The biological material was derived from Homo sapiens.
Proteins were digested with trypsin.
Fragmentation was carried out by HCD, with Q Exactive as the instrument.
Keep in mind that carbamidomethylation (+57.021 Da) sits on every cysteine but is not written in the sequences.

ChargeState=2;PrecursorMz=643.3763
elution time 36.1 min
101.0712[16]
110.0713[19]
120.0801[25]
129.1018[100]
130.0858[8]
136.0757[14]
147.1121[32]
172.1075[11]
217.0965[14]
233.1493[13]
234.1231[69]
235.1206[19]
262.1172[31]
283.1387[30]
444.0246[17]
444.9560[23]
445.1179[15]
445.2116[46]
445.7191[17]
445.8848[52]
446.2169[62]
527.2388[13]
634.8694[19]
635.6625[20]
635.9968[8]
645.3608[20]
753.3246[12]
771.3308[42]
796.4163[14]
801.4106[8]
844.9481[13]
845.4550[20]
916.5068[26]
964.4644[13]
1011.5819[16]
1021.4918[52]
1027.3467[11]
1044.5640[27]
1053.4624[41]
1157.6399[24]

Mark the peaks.
imm(Q)	101.0712
y1-18	129.1018
y1-17	130.0858
y1	147.1121
precursor-17^2	634.8694
y5	645.3608
y8	916.5068
b9	1011.5819
y9	1044.5640
y10	1157.6399

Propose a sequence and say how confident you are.
KLQATVQELQK (confidence 99%)

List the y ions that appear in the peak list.
y1, y5, y8, y9 and y10.

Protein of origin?
Coronin-1A (CORO1A, P31146), residues 439 to 449.

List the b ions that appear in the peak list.
b9.